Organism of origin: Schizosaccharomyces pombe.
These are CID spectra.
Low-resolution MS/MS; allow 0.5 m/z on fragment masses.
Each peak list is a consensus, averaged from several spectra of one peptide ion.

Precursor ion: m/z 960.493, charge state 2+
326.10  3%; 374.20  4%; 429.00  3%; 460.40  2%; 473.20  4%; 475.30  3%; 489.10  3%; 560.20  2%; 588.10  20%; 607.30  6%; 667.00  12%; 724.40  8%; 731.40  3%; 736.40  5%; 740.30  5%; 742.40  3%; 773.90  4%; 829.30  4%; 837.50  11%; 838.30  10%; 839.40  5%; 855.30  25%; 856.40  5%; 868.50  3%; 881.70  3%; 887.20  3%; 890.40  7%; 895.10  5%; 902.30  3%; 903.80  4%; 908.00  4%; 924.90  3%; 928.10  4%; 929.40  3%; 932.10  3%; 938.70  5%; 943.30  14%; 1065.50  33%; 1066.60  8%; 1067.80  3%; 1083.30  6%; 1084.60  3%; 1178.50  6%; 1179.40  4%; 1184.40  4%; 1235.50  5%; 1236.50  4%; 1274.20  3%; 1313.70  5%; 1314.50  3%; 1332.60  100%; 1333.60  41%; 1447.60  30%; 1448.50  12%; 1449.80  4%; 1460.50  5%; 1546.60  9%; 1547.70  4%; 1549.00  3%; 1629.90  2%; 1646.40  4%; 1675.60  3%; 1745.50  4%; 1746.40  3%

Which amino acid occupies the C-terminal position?
Arginine, symbol R.

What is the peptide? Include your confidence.
IMEVDPGLVETEFSVVR
Estimated probability: 0.99

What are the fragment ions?
b3 374.20; b4 473.20; a5 560.20; b5 588.10; y5 607.30; y12²⁺ or b6-H2O 667.00; y6 736.40; b7 742.40; y14²⁺ 773.90; y7 837.50; b8 855.30; b8 13C 856.40; y16²⁺ 903.80; y9 1065.50; y9 13C 1066.60; b10 1083.30; y10 1178.50; y10 13C 1179.40; b11 1184.40; y11 1235.50; y11 13C 1236.50; b12 1313.70; y12 1332.60; y12 13C 1333.60; y13 1447.60; y13 13C 1448.50; b13 1460.50; y14 1546.60; y15 1675.60

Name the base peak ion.
The peak at m/z 1332.60 is the ion y12, which here means the last 12 residues (PGLVETEFSVVR), charge 1+.

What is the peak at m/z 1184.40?
That peak, m/z 1184.40, is b11: the first 11 residues (IMEVDPGLVET), charge 1+.

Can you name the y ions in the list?
y5, y6, y7, y9, y10, y11, y12, y13, y14, y15 and y16.